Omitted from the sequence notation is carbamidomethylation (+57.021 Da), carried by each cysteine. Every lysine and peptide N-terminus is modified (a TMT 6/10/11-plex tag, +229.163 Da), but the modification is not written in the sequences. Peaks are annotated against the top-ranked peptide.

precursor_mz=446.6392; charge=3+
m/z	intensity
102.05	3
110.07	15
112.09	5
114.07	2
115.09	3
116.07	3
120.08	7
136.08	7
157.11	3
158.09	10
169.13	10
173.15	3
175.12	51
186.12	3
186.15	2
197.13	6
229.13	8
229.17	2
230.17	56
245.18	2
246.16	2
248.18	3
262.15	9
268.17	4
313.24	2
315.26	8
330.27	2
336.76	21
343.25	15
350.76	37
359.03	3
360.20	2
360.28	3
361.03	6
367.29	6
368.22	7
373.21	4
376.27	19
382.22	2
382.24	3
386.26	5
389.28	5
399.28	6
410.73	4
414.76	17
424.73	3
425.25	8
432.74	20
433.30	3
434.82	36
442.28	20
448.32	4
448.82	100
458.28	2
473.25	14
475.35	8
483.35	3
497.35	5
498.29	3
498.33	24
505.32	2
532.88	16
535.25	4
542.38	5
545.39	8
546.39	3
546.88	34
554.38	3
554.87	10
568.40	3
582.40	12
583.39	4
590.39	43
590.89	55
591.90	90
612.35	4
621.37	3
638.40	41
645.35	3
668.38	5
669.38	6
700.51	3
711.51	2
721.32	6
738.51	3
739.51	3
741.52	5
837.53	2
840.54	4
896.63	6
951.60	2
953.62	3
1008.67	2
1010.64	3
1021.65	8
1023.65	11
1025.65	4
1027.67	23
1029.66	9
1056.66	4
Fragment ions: y1 +R = 175.12 | y2 +A = 246.16 | y4 +PV = 442.28 | y6 +PV = 638.40 | y7++ +K = 498.33 | b1 +L = 343.25 | b2 +K = 700.51 | b2++ = 350.76 | b3++ +P = 399.28 | b4 +V = 896.63 | b4++ = 448.82 | b5++ +P = 497.35 | b6++ +V = 546.88 | b7++ +A = 582.40 | y1-H2O = 157.11 | y1-NH3 = 158.09 | y2-NH3 = 229.13 | y4-NH3 = 425.25 | y6-NH3 = 621.37 | a1 = 315.26 | int PVA = 268.17 | int KPV = 554.38 | Imm-R-NH3 = 112.09 | tag ion = 230.17
ID: LKPVPVAR
ID confidence: 0.99
Matched intensity: 42%
Bond coverage: 7 of 7
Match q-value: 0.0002
Taxon: Felis catus

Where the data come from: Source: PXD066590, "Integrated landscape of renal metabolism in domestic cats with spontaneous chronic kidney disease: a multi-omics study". Organism of origin: Felis catus. Sample details: material: kidney cortex. Proteins were proteolysed with trypsin. The instrument used was Orbitrap Fusion Lumos.